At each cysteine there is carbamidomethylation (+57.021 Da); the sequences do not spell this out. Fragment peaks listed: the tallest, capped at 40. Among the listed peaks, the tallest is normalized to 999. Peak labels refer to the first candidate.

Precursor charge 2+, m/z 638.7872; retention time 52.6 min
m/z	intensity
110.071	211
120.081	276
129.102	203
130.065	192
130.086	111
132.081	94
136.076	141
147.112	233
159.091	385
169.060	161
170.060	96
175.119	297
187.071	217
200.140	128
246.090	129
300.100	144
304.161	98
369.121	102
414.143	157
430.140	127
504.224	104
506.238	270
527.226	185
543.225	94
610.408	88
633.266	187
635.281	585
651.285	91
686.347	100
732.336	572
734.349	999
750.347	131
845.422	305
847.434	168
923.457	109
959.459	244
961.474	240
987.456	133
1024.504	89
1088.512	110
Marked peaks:
- 175.12: y1
- 304.16: y2
- 506.24: y4
- 635.28: y5
- 734.35: y6
- 847.43: y7
- 961.47: y8
- 169.06: b2
- 430.14: b4
- 543.23: b5
Best hit: [Glu->pyro-Glu]-EGM[Oxidation]NIVEAMER (favoured, 75%); something unlisted (outside chance, 25%)
Observed mass: 1275.560 Da

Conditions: Species listed for the study: Homo sapiens and Mus musculus. Sample conditions: strain: C57BL/6; material: cerebellum; genotype: wild type; extract: whole tissue lysate (8 M urea); method: Orbitrap Exploris 480. Enzyme used for proteolysis: trypsin. Method used for fragmentation: HCD.